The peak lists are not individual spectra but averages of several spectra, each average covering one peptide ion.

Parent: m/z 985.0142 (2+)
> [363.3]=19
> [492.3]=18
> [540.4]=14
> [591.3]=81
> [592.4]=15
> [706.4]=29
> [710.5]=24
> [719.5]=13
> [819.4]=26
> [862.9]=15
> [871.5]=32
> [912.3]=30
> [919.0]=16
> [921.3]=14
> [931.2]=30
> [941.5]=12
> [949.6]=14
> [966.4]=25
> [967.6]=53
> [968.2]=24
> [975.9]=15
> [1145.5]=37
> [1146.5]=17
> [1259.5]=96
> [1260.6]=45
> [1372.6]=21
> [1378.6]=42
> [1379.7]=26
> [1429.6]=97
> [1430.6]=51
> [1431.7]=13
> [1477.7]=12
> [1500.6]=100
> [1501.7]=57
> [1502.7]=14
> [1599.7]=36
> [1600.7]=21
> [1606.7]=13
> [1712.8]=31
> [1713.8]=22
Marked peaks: 363.3 -> y(3); 492.3 -> y(4); 540.4 -> b(5); 591.3 -> y(5); 592.4 -> y(5) M+1; 706.4 -> y(6) or y(12)-H2O 2+; 710.5 -> b(7); 819.4 -> y(7); 921.3 -> y(16) 2+; 975.9 -> p-H2O 2+; 1145.5 -> y(9); 1146.5 -> y(9) M+1; 1259.5 -> y(10); 1260.6 -> y(10) M+1; 1372.6 -> y(11); 1378.6 -> b(12); 1379.7 -> b(12) M+1; 1429.6 -> y(12); 1430.6 -> y(12) M+1; 1477.7 -> b(13); 1500.6 -> y(13); 1501.7 -> y(13) M+1; 1599.7 -> y(14); 1600.7 -> y(14) M+1; 1606.7 -> b(14); 1712.8 -> y(15); 1713.8 -> y(15) M+1
Assignment: KQLVAGINYYLDVEMGR
Conf.: firm
Elemental formula: C88H141N23O26S; Bond coverage: 12 of 16; Protein: Cystatin-C (Cst3, P14841); Protein positions: 74-90

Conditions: The specimen is from Rattus norvegicus. Fragmentation was done with CID. Fragment tolerance: 0.5 m/z.